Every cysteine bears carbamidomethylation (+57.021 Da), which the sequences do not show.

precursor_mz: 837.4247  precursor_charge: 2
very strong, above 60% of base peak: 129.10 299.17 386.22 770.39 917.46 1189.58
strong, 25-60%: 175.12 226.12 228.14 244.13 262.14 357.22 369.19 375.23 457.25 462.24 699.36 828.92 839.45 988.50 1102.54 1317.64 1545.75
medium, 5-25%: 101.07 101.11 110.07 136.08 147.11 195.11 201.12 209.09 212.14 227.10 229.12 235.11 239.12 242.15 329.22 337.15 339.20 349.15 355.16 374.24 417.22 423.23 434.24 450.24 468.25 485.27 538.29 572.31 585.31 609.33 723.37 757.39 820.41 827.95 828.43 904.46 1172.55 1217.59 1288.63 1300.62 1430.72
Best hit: KDLQSNAFANQAPNR, probability 99%
Elemental formula: C70H112N24O24; Mass error: +4.0 ppm; Bond coverage: 13 of 14; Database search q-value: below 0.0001; From protein: Zinc finger CHCC-type domain-containing protein (CAALFM_C208650WA, Q59Y38); Location: 38-52; Precursor neutral mass: 1672.835 Da
Peak labels: 101.07 -> imm. Q, 101.11 -> a1, 175.12 -> y1, 201.12 -> internal-DL-CO, 226.12 -> b2-H2O, 227.10 -> b2-NH3, 229.12 -> internal-DL, 242.15 -> internal-LQ, 244.13 -> b2, 329.22 -> a3, 339.20 -> b3-H2O, 357.22 -> b3, 369.19 -> y3-NH3, 386.22 -> y3, 457.25 -> y4, 468.25 -> b4-NH3, 485.27 -> b4, 572.31 -> b5, 585.31 -> y5, 699.36 -> y6, 757.39 -> b7, 770.39 -> y7, 828.92 -> parent-NH3++, 904.46 -> b8, 917.46 -> y8, 988.50 -> y9, 1102.54 -> y10, 1172.55 -> y11-NH3, 1189.58 -> y11, 1217.59 -> b11, 1288.63 -> b12, 1300.62 -> y12-NH3, 1317.64 -> y12, 1430.72 -> y13, 1545.75 -> y14

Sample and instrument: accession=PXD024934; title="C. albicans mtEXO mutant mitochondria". The sample under study is from Candida albicans. Sample conditions: material: isolated mitochondria; extract: FASP trypsin digest. Digestion: trypsin. Fragmentation: HCD; instrument: LTQ Orbitrap Elite.